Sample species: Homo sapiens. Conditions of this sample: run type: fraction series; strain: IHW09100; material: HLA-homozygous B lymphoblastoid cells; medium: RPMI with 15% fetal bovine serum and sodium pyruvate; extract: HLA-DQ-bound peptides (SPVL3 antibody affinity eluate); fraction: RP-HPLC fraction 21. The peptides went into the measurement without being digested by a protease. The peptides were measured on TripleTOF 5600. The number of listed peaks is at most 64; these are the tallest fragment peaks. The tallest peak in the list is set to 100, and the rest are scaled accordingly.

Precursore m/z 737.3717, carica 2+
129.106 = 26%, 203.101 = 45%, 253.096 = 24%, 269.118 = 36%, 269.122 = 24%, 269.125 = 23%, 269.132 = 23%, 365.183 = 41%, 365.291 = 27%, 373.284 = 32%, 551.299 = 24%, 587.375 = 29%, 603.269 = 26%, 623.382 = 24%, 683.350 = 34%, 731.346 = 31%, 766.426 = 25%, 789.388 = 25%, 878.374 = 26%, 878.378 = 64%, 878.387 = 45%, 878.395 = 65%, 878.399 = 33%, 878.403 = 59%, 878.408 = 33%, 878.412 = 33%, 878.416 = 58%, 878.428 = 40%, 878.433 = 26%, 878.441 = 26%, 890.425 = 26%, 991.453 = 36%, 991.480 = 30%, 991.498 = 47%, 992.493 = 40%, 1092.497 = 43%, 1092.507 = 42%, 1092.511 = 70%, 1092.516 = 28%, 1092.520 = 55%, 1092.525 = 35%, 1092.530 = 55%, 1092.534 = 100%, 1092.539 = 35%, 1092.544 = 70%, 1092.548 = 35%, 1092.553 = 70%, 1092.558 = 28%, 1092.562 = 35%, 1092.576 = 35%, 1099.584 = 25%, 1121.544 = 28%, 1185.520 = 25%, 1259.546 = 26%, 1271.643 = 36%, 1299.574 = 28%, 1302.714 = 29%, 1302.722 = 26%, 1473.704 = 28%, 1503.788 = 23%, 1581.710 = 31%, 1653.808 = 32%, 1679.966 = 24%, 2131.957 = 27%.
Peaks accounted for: y9 1092.530 | y2 203.101 | b4-NH3 365.183 | b11 1271.643 | y7 878.399 | y6 731.346 | y8 991.480 | y5 603.269 | b3 269.125
Proposed peptides:
  GNPITIFQERDPS: almost certain, 99%
PTMs: none
Elemental formula: C64H100N18O22
Theoretical neutral mass: 1472.7260 Da
Error: +2.0 ppm
Cleavages seen: 7 of 12
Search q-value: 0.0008
Protein: Glyceraldehyde-3-phosphate dehydrogenase (GAPDH, P04406)
Species: Homo sapiens
Order not shown by the fragments: G1-P3, E9-D11, P12-S13